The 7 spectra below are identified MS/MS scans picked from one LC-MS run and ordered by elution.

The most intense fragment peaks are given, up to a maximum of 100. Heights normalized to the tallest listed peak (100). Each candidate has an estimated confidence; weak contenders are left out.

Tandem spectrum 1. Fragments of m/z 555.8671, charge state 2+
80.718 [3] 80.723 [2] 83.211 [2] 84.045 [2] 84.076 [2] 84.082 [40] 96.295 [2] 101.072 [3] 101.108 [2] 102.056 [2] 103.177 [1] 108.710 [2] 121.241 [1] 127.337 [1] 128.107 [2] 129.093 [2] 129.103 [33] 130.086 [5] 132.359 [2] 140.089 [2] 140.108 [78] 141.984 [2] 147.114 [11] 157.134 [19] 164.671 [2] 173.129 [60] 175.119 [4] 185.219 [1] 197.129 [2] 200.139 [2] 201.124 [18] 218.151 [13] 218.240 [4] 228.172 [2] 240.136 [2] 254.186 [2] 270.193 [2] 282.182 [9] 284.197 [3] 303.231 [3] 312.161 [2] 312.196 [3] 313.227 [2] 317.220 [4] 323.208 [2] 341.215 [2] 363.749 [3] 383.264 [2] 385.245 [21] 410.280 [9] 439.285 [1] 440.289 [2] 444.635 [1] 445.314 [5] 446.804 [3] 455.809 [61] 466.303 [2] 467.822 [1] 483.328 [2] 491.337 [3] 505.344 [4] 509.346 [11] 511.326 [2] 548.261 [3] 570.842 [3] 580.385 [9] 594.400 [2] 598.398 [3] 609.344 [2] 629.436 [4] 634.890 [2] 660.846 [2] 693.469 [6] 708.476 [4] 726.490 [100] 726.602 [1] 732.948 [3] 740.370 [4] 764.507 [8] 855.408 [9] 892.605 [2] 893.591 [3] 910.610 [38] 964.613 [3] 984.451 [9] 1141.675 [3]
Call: TVK[Propionyl]PK[Propionyl]KVAK (good, 90%)
Fragment matches: 726.49 (y6+) | 455.81 (y7++) | 173.13 (a2+) | 84.08 (Imm-K-NH3) | 910.61 (y7+) | 129.10 (y1-H2O+) | 385.25 (b3+) | 201.12 (b2+) | 218.15 (y2+) | 509.35 (int PK[Propionyl]KV) | 147.11 (y1+) | 410.28 (int PK[Propionyl]K) | 282.18 (int K[Propionyl]P) | 580.39 (int PK[Propionyl]KVA) | 130.09 (y1-NH3+) | 445.31 (y4+) | 629.44 (y5+) | 317.22 (y3+) | 505.34 (y8++) | 893.59 (b7+) | 363.75 (y6++) | 284.20 (int VK[Propionyl]) | 466.30 (int K[Propionyl]PK[Propionyl]) | 101.11 (Imm-K) | 483.33 (int K[Propionyl]KVA) | 313.23 (int K[Propionyl]K) | 200.14 (y2-H2O+) | 594.40 (int K[Propionyl]PK[Propionyl]K) | 254.19 (int K[Propionyl]P-CO) | 228.17 (int KV)

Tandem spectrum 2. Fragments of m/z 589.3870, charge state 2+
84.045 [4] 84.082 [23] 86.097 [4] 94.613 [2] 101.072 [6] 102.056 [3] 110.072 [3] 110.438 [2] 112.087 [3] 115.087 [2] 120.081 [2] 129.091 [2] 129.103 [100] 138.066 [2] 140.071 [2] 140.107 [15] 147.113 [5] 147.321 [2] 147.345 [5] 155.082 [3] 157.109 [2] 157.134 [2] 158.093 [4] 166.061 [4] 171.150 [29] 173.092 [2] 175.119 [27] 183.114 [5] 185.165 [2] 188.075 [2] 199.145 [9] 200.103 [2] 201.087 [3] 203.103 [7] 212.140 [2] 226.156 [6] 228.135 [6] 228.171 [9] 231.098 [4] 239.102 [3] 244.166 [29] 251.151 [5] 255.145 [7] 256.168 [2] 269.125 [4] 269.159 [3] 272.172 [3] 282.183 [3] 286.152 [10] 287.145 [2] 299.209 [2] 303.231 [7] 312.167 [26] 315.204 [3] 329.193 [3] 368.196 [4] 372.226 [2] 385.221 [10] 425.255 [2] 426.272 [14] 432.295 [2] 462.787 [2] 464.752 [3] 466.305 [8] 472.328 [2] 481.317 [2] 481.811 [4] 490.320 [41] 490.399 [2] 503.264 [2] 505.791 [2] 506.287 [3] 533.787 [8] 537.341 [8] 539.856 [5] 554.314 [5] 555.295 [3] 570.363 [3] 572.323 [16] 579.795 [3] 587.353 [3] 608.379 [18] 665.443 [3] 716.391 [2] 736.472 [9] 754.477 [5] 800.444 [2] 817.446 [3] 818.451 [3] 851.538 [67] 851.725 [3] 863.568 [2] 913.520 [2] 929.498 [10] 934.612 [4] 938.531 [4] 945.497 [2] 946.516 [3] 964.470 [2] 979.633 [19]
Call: VVKPK[Propionyl]K[Propionyl]AAPK (good, 90%)
Fragment matches: 129.10 (y1-H2O+) | 851.54 (y7+) | 490.32 (y8++) | 244.17 (y2+) | 171.15 (a2+) | 84.08 (Imm-K-NH3) | 979.63 (y8+) | 608.38 (int PK[Propionyl]K[Propionyl]AA) | 426.27 (y7++) | 199.15 (b2+) | 466.31 (int PK[Propionyl]K[Propionyl]) | 537.34 (int PK[Propionyl]K[Propionyl]A) | 226.16 (y2-H2O+) | 147.11 (y1+) | 539.86 (y9++) | 754.48 (y6+) | 481.81 (y8-NH3++) | 934.61 (b8+) | 315.20 (y3+) | 570.36 (y5+) | 863.57 (b7+) | 432.30 (b7++)

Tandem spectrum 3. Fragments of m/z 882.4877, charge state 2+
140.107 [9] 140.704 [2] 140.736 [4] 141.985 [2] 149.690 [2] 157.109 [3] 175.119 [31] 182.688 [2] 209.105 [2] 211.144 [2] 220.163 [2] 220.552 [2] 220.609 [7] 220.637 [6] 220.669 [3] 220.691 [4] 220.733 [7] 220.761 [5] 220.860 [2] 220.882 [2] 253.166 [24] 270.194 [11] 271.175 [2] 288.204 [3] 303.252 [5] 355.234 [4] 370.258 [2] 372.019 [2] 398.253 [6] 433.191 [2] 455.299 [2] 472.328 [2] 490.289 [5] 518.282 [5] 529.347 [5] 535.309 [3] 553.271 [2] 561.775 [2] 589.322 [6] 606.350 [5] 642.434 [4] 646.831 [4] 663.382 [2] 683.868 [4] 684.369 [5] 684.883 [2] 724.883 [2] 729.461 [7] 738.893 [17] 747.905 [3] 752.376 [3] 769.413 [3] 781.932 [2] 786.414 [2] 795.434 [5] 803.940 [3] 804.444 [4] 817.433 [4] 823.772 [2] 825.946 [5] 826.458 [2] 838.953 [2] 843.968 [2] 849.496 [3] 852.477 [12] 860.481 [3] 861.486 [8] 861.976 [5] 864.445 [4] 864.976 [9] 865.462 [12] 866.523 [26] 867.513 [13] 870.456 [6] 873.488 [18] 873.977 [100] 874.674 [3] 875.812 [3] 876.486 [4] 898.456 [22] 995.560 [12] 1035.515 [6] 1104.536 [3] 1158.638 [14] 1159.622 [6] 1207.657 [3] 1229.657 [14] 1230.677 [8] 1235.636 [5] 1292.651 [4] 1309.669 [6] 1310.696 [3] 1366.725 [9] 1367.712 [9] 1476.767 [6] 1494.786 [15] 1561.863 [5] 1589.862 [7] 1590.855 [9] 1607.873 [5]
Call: LRQHAYEHSLGK[Propionyl]LR (good, 90%)
Fragment matches: 873.98 (parent-NH3++) | 175.12 (y1+) | 866.52 (y7+) | 253.17 (b2-NH3+) | 898.46 (b7+) | 873.49 (parent-H2O++) | 738.89 (b12++) | 1494.79 (y12+) | 1158.64 (y9+) | 1229.66 (y10+) | 995.56 (y8+) | 270.19 (b2+) | 1590.86 (b13+ isotope) | 1366.73 (y11+) | 1589.86 (b13+) | 729.46 (y6+) | 1476.77 (b12+) | 589.32 (b5-NH3+) | 870.46 (a7+) | 1035.52 (b8+) | 398.25 (b3+) | 518.28 (b4-NH3+) | 529.35 (y4+) | 825.95 (y13++) | 1561.86 (a13+) | 795.43 (b13++) | 606.35 (b5+) | 1235.64 (b10+) | 684.37 (y11++ isotope) | 683.87 (y11++) | 642.43 (y5+) | 646.83 (b11++) | 355.23 (int LGK[Propionyl]) | 817.43 (y13-NH3++) | 1292.65 (b11+) | 769.41 (b6+) | 157.11 (y1-H2O+) | 535.31 (b4+) | 288.20 (y2+) | 849.50 (y7-NH3+) | 1104.54 (b9-H2O+) | 271.18 (y2-NH3+) | 561.78 (b9++) | 370.26 (a3+) | 209.11 (int HA) | 472.33 (y3+) | 455.30 (y3-NH3+)

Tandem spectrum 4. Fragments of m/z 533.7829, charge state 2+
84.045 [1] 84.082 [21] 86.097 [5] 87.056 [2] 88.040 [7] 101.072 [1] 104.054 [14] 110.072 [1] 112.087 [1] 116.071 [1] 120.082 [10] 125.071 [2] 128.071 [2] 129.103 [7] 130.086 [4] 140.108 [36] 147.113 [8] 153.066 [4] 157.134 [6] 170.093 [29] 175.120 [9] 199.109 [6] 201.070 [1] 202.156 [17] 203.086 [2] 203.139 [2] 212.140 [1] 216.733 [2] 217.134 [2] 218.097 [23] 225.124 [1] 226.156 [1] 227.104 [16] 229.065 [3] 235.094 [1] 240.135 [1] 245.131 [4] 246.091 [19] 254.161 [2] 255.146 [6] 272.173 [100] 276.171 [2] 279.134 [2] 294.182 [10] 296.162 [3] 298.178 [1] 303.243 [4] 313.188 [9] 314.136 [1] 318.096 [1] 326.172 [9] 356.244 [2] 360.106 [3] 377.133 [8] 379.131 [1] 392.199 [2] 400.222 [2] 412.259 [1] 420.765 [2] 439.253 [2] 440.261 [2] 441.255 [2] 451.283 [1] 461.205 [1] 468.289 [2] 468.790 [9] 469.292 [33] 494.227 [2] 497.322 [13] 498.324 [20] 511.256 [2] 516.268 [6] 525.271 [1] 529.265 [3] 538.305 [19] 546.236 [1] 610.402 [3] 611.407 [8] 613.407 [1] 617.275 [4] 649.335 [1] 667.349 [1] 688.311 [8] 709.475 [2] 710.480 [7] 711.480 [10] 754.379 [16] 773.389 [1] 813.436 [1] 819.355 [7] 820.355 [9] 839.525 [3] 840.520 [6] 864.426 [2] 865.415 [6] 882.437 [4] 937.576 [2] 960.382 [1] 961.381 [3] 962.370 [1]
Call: K[Propionyl]QSEPFFK (good, 85%) / none of these (speculative, 15%)
Fragment matches: 84.08 (Imm-K-NH3) | 538.31 (y4+) | 754.38 (y6+) | 294.18 (y2+) | 120.08 (Imm-F) | 313.19 (b2+) | 147.11 (y1+) | 129.10 (y1-H2O+) | 157.13 (a1+) | 865.42 (y7-NH3+) | 130.09 (y1-NH3+) | 882.44 (y7+) | 529.27 (b4+) | 296.16 (b2-NH3+) | 400.22 (b3+) | 441.26 (y3+) | 511.26 (b4-H2O+) | 864.43 (y7-H2O+) | 276.17 (y2-H2O+) | 667.35 (y5+) | 649.34 (y5-H2O+) | 525.27 (parent-NH3++) | 84.05 (Imm-E-H2O) | 101.07 (Imm-Q) | 773.39 (b6+)

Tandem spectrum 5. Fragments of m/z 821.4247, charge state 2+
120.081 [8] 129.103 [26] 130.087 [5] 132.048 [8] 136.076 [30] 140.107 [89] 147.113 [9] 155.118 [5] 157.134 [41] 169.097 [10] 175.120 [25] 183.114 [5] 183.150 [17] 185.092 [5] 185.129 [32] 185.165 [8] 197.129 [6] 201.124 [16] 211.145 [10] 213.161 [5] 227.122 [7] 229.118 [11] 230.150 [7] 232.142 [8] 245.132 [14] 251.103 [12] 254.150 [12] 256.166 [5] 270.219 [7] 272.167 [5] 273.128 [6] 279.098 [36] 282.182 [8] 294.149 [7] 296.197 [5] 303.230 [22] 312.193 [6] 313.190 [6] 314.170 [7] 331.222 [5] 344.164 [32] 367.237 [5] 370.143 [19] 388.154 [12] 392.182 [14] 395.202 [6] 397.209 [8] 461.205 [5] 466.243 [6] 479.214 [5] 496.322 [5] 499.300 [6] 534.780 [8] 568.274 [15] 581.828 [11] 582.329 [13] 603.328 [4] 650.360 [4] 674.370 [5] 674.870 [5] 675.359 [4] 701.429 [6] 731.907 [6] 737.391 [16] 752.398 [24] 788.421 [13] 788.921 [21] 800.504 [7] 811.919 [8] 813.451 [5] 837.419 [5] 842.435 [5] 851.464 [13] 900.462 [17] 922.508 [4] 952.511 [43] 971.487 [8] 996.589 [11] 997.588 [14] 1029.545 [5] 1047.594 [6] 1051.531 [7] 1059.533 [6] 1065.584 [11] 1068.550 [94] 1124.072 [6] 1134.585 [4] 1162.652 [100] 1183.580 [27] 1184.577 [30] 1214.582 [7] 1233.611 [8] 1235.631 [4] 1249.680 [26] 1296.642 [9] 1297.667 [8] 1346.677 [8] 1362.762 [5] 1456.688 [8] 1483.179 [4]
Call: YDLSPITVK[Propionyl]YTER picked at isotope +1 (good, 90%)
Fragment matches: 1162.65 (y9+) | 952.51 (y7+) | 279.10 (b2+) | 136.08 (Imm-Y) | 1249.68 (y10+) | 175.12 (y1+) | 752.40 (y5+) | 568.27 (y4+) | 392.18 (b3+) | 582.33 (y9++ isotope) | 851.46 (y6+) | 251.10 (a2+) | 581.83 (y9++) | 811.92 (parent-H2O++) | 1047.59 (y8-H2O+) | 312.19 (int PIT) | 461.21 (b4-H2O+) | 1362.76 (y11+) | 479.21 (b4+)

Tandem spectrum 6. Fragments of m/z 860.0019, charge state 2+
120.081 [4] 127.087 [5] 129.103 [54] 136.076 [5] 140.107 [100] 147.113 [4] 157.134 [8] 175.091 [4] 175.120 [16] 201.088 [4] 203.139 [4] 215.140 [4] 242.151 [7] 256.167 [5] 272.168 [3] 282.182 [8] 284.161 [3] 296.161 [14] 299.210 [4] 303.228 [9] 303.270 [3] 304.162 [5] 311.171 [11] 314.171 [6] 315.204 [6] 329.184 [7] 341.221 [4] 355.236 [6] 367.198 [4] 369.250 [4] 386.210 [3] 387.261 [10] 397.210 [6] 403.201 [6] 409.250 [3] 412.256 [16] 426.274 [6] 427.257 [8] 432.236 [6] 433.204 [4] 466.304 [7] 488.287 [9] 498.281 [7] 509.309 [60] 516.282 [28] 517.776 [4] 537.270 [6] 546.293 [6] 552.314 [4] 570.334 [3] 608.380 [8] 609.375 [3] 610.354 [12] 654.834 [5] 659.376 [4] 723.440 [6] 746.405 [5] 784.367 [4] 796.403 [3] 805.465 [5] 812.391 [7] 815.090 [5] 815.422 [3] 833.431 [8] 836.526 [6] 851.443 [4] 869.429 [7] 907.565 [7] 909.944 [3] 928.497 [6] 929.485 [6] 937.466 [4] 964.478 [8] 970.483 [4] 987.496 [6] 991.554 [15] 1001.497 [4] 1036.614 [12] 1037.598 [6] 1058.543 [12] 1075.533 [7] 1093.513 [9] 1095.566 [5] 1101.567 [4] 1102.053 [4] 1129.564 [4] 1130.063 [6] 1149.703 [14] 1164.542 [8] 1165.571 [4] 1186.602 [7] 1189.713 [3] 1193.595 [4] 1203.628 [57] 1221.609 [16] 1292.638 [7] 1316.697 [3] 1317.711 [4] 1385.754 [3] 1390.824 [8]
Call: GSK[Propionyl]GK[Propionyl]LEAIITPPPAK (good, 90%)
Fragment matches: 509.31 (y5+) | 129.10 (y1-H2O+) | 412.26 (y4+) | 296.16 (int TPP) | 1149.70 (y11+) | 610.35 (y6+) | 1036.61 (y10+) | 311.17 (b3-H2O+) | 1390.82 (y13+) | 427.26 (int K[Propionyl]LE) | 907.57 (y9+) | 329.18 (b3+) | 426.27 (int K[Propionyl]GK[Propionyl]) | 723.44 (y7+) | 355.24 (int GK[Propionyl]L) | 315.20 (y3+) | 836.53 (y8+) | 314.17 (int LEA) | 147.11 (y1+) | 552.31 (b5-H2O+) | 570.33 (b5+) | 386.21 (b4+)

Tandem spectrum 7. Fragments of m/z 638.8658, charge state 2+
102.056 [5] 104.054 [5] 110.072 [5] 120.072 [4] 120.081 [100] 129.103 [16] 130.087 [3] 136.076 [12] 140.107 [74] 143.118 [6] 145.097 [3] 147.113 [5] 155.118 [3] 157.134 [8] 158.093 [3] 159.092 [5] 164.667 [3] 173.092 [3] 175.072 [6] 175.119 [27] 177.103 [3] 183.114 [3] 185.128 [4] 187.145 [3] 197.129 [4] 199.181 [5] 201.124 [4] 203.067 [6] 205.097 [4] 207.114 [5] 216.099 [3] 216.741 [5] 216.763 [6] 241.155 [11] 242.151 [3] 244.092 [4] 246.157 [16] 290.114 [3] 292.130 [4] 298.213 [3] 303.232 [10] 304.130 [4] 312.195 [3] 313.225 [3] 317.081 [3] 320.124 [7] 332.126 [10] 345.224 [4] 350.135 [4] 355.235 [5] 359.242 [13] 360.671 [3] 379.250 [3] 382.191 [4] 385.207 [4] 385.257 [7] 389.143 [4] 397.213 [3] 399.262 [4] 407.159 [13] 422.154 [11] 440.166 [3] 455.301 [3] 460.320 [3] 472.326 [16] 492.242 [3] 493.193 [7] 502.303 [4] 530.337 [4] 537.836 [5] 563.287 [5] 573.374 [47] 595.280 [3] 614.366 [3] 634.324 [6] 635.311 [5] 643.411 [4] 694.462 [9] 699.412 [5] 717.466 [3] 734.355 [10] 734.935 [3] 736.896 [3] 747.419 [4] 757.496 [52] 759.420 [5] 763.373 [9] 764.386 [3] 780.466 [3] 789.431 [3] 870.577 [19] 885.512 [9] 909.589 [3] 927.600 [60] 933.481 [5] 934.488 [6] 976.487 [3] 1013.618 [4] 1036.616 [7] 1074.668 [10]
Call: DSFGLK[Propionyl]TLLAR (good, 90%)
Fragment matches: 120.08 (Imm-F) | 927.60 (y8+) | 757.50 (y6+) | 573.37 (y5+) | 175.12 (y1+) | 870.58 (y7+) | 246.16 (y2+) | 472.33 (y4+) | 407.16 (b4+) | 359.24 (y3+) | 332.13 (b3-H2O+) | 1074.67 (y9+) | 157.13 (int LA-CO) | 203.07 (b2+) | 175.07 (a2+) | 355.24 (int GLK[Propionyl]) | 537.84 (y9++) | 185.13 (int LA) | 205.10 (int FG) | 389.14 (b4-H2O+) | 502.30 (int FGLK[Propionyl]) | 292.13 (int SFG) | 350.14 (b3+) | 399.26 (int LK[Propionyl]T) | 379.25 (y6++) | 455.30 (y4-NH3+) | 298.21 (int LK[Propionyl]) | 158.09 (y1-NH3+) | 909.59 (y8-H2O+) | 177.10 (int FG-CO)

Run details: Sampled organism(s): Homo sapiens. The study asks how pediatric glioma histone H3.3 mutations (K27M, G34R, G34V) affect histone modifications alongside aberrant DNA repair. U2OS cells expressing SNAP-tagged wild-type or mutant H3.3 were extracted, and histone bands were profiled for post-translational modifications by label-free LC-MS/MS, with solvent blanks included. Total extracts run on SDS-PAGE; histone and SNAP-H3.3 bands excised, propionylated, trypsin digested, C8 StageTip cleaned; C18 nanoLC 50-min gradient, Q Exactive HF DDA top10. Sample details: strain: U2OS; material: cells (histone gel bands from total extract). The protein sample was treated with trypsin for digestion. The measurements used Q Exactive HF as the mass spectrometer and HCD for fragmentation.